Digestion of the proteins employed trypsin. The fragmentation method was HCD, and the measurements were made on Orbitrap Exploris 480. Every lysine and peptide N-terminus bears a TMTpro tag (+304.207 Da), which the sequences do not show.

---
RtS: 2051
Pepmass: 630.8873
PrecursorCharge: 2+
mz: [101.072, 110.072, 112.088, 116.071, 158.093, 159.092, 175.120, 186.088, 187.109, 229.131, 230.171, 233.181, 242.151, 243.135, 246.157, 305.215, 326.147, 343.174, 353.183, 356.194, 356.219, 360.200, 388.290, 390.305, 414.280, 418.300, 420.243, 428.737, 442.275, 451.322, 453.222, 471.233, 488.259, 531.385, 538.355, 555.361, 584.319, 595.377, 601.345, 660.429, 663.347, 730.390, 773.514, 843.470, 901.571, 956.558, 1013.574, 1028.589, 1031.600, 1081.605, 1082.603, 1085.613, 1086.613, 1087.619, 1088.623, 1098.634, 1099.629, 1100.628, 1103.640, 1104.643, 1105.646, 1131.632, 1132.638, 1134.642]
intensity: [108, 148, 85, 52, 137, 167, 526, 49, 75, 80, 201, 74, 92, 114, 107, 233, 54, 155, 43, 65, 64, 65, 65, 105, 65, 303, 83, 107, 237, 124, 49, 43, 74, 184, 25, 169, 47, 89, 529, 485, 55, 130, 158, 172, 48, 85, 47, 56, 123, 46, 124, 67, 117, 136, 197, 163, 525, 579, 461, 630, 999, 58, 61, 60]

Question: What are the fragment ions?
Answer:
- 175.12: y1 +R
- 246.16: y2 +A
- 360.20: y3 +N
- 488.26: y4 +Q
- 601.35: y5 +L
- 730.39: y6 +E
- 843.47: y7 +L
- 418.30: b1 +L
- 531.39: b2 +L
- 660.43: b3 +E
- 773.51: b4 +L
- 901.57: b5 +Q
- 158.09: y1-NH3
- 229.13: y2-NH3
- 343.17: y3-NH3
- 471.23: y4-NH3
- 584.32: y5-NH3
- 390.31: a1
- 356.19: int. LQN
- 356.22: int. LEL
- 101.07: immonium Q
- 112.09: immonium R-NH3
- 305.22: cleaved tag

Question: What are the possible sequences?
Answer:
1. LLELQNAR, 99%